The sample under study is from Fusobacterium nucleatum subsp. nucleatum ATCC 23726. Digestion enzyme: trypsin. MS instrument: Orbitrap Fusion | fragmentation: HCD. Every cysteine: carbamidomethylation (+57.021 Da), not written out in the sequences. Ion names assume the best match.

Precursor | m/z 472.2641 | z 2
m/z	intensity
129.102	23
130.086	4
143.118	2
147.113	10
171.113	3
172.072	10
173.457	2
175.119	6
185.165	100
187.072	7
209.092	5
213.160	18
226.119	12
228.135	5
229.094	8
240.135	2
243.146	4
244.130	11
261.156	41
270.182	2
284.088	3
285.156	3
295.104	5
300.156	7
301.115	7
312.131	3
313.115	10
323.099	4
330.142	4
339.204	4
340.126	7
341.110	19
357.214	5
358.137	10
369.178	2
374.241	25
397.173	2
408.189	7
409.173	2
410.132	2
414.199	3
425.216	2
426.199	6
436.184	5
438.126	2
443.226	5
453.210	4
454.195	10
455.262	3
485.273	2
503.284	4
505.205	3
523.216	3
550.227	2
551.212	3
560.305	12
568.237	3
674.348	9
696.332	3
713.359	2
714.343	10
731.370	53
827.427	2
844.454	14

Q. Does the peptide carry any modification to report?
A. The answer is no.

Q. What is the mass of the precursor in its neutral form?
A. 942.514 Da = 2 × (m/z − 1.00728).

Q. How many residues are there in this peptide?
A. Residues: 9.

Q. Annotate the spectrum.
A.
147.113	y1
261.156	y2
374.241	y3
503.284	y4
560.305	y5
674.348	y6
731.370	y7
844.454	y8
213.160	b2
270.182	b3
129.102	y1-18
130.086	y1-17
243.146	y2-18
244.130	y2-17
357.214	y3-17
485.273	y4-18
713.359	y7-18
714.343	y7-17
827.427	y8-17
185.165	a2
143.118	int. LG-28
171.113	int. LG
172.072	int. GN
187.072	int. GE
228.135	int. LN
229.094	int. GNG
285.156	int. LGN
300.156	int. GEL
301.115	int. NGE
358.137	int. GNGE
414.199	int. NGEL

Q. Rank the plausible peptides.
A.
  VLGNGELNK (99%)

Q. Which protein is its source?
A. Large ribosomal subunit protein uL15 (rplO, Q8RIH5), residues 112 to 120.